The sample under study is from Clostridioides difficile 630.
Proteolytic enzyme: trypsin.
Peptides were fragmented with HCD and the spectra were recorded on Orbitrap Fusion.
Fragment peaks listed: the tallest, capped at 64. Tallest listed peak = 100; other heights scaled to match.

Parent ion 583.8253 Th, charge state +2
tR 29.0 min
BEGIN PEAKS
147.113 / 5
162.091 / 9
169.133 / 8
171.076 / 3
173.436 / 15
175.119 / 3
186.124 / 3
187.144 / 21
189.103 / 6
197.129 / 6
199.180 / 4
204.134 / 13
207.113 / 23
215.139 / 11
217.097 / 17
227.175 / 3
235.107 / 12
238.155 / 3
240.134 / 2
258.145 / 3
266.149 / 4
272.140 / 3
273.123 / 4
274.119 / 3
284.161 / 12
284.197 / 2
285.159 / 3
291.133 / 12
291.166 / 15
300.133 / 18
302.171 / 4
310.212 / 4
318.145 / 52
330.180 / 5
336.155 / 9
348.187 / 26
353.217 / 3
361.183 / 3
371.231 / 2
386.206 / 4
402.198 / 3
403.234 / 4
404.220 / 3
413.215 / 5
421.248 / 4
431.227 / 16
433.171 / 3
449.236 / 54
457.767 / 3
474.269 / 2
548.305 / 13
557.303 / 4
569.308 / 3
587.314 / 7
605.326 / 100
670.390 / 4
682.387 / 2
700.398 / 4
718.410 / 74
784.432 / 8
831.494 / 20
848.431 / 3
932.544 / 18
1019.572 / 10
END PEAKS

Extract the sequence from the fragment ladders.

The precursor has m/z 583.8253 and charge 2+, which gives a neutral mass of 1165.636 Da.

y series (read from the C-terminus; start 19.018, water plus a proton):
y1 147.113: +128.095 = K
y2 204.134: +57.021 = G
y3 291.166: +87.032 = S
y4 348.187: +57.021 = G
y6 548.305: +200.118 = possibly L/I + S, or T + V (order not shown)
y7 605.326: +57.021 = G
y9 831.494: +226.168 = maybe L/I + L/I
y10 932.544: +101.050 = T
y11 1019.572: +87.028 = S
Last y ion to whole peptide (MH+): 147.07 = F

Here is the b series, read from the N-terminus and starting from a proton (1.007):
b2 235.107: +234.100 = possibly A + Y, or F + S, or H + P (order not shown)
b3 336.155: +101.048 = T
b4 449.236: +113.081 = L/I
b? 718.410: +269.174 = possibly L/I + R (order not shown)

The complement of y 605.326 lies 113.09 from b 449.236: L/I
The complement of y 548.305 lies 99.06 from b 718.410: V
The complement of y 348.187 lies 101.05 from b 718.410: T

Match: FSTLLGVTGSGK, calculated mass 1165.634 Da. Caveat: nothing in these steps tells L from I.

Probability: 99%
What each peak is:
y1	147.113
y2-H2O	186.124
internal-TL-CO	187.144
internal-TL-H2O	197.129
internal-LL-CO	199.180
y2	204.134
a2	207.113
internal-TL	215.139
b2-H2O	217.097
internal-LL	227.175
b2	235.107
internal-GVT-H2O	240.134
internal-GVT	258.145
internal-STL-H2O	284.161
internal-LLG	284.197
y3	291.166
internal-STL	302.171
b3-H2O	318.145
y4-H2O	330.180
b3	336.155
y4	348.187
internal-LGVT	371.231
a4	421.248
b4-H2O	431.227
b4	449.236
y10-H2O++	457.767
y6	548.305
y7-H2O	587.314
y7	605.326
b7-H2O	700.398
b7	718.410
y9	831.494
y10	932.544
y11	1019.572